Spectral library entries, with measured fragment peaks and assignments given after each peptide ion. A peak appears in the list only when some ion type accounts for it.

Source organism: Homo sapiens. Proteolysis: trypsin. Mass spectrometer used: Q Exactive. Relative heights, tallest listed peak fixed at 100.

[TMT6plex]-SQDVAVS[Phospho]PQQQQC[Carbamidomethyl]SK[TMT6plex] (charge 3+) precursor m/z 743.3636
226.118	8	int. PQ
230.169	35	whole tag
257.123	5	int. QQ
317.201	6	b1
367.196	5	y4-H2O 2+
376.274	27	y1
445.260	7	b2
463.306	35	y2
559.282	5	y7-H2O 2+
560.286	100	b3
623.336	48	y3
631.358	7	a4
659.354	60	b4
702.396	11	a5
730.390	84	b5
734.366	15	y4-NH3
751.394	22	y4
829.459	11	b6
862.426	12	y5-NH3
879.452	15	y5
898.479	19	b7-H3PO4
990.483	7	y6-NH3
1007.512	7	y6
1118.545	5	y7-NH3
1123.589	7	b9-H3PO4
Confidence: 99%

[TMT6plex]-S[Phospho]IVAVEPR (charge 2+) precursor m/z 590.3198
112.087	7	R-NH3 immonium
158.092	15	y1-NH3
175.118	45	y1
230.169	44	whole tag
255.144	30	y2-NH3
272.171	100	y2
397.168	10	b1
412.274	16	b2-H3PO4
511.343	12	b3-H3PO4
541.330	10	prec-H3PO4 2+
571.318	8	y5
582.379	21	b4-H3PO4
609.319	10	b3
670.385	11	y6
680.357	11	b4
681.447	11	b5-H3PO4
783.469	6	y7
810.489	8	b6-H3PO4
Confidence: 99%

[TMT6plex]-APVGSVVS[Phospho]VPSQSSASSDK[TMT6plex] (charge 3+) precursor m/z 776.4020
157.097	14	int. VG
167.081	11	int. PS-H2O
185.092	14	int. PS
216.098	14	int. SQ
230.170	100	whole tag
273.212	16	a1
295.140	16	int. PSQ-H2O
301.207	49	b1
313.150	12	int. PSQ
376.275	91	y1
469.332	9	a3
491.302	22	y2
497.328	22	b3
554.350	28	b4
578.334	36	y3
613.386	14	a5
623.370	34	b5-H2O
641.381	74	b5
665.365	67	y4
712.453	26	a6
722.438	19	b6-H2O
736.402	32	y5
740.449	57	b6
823.433	32	y6
839.515	13	b7
908.538	63	b8-H3PO4
910.465	31	y7
1007.607	32	b9-H3PO4
1125.558	9	y9
1222.606	16	y10
Confidence: 99%